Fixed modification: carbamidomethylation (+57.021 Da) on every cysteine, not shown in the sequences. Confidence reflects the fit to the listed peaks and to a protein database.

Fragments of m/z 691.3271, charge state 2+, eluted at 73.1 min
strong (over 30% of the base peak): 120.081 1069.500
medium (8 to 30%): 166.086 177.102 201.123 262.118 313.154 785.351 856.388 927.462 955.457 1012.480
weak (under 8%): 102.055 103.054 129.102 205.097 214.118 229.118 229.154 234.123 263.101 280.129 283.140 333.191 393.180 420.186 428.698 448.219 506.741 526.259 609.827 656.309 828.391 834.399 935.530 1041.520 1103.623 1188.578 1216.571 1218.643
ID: RQENQEAVGGFF
ID confidence: 0.99
Other contenders: -
Modifications: none; Calculated mass: 1380.6422 Da; Bonds covered: 7 of 11; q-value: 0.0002; Protein match: Protein NipSnap homolog 1 (NIPSNAP1, Q9BPW8); Position in protein: 211-222
Fragment annotation:
- 166.09: y1
- 313.15: y2
- 656.31: b5
- 785.35: b6
- 393.18: b6^2
- 856.39: b7
- 428.70: b7^2
- 955.46: b8
- 1012.48: b9
- 506.74: b9^2
- 1069.50: b10
- 1216.57: b11
- 420.19: b7-17^2
- 828.39: a7
- 927.46: a8
- 1188.58: a11
- 177.10: GF-28 internal
- 205.10: GF internal
- 214.12: VGG internal
- 262.12: GGF internal
- 102.06: imm. E
- 120.08: imm. F

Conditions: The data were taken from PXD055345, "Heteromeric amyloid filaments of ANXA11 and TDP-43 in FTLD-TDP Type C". Sample source (organism): Homo sapiens. The digest was prepared with chymotrypsin. Instrument: Q Exactive Plus (fragmentation by HCD).